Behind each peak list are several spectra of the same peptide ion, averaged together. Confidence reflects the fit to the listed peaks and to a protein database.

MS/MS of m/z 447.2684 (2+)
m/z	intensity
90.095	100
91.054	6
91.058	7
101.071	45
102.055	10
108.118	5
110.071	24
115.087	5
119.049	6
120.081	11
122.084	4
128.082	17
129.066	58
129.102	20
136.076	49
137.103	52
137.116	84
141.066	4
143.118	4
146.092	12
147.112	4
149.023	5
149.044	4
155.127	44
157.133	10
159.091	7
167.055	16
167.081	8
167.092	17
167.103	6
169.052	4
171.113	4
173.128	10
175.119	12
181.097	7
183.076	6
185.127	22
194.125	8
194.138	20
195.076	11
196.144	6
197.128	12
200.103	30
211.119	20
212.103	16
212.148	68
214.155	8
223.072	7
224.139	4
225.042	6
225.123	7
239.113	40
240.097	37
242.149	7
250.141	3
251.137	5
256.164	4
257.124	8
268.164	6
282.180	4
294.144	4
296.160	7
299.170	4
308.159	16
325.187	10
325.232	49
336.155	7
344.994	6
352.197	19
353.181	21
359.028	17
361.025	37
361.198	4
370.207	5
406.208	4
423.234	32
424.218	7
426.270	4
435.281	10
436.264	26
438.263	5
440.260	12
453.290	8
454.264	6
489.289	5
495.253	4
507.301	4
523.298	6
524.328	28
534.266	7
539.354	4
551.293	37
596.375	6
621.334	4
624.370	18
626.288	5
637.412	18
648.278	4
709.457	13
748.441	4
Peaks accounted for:
m/z 155.13: y1
m/z 212.15: y2
m/z 325.23: y3
m/z 453.29: y4
m/z 524.33: y5
m/z 637.41: y6
m/z 257.12: b2
m/z 370.21: b3
m/z 137.12: y1-H2O
m/z 194.14: y2-H2O
m/z 435.28: y4-H2O
m/z 436.26: y4-NH3
m/z 507.30: y5-NH3
m/z 748.44: y7-NH3
m/z 239.11: b2-H2O
m/z 240.10: b2-NH3
m/z 352.20: b3-H2O
m/z 353.18: b3-NH3
m/z 423.23: b4-H2O
m/z 424.22: b4-NH3
m/z 551.29: b5-H2O
m/z 101.07: a1
m/z 438.26: parent-H2O(2+)
m/z 299.17: internal QLG
m/z 426.27: internal LAQL
Proposed sequence: QQLAQLGK(+8.01)
Certainty: 0.99
Mods: a heavy SILAC label on K8
Theoretical neutral mass: 892.5222 Da
Matched intensity: 41%
Cleavages seen: 6 of 7
Protein match: Ketol-acid reductoisomerase (NADP(+)) (ilvC, P05793)
Protein's organism: Escherichia coli
Residues whose order the peaks leave open: none

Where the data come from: The sample is from Escherichia coli. Acquired with HCD fragmentation.